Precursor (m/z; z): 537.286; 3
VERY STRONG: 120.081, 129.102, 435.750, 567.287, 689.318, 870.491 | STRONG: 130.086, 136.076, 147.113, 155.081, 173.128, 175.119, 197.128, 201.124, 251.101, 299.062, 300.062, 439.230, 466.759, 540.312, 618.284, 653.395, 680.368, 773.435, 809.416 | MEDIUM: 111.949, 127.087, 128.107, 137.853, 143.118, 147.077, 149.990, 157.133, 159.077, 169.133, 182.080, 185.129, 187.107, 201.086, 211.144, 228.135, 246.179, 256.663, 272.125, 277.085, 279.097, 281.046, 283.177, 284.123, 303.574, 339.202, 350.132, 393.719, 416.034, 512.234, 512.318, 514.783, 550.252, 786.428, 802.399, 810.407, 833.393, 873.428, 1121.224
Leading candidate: GTDGVGPGVPGEVEIVK [probable, 90%]
Modifications: none
Monoisotopic mass: 1608.8359 Da
Explained intensity: 22%
Bond coverage: 5 of 16
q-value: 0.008
Protein match: Mitogen-activated protein kinase (MAPK3, A0AAA9SNF6)
Position in protein: 17-33
Precursor neutral mass: 1608.836 Da
Fragment assignments: 147.113: y1, 246.179: y2, 773.435: y7, 870.491: y8, 435.750: y8(2+), 159.077: b2, 129.102: y1-H2O, 130.086: y1-NH3

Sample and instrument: The sample material stems from Bos taurus. Sample details: strain: German Holstein; material: kidney cortex and medulla; medium: total mixed ration, 15% crude protein. Digestion enzyme: trypsin. Data were collected on Q Exactive HF.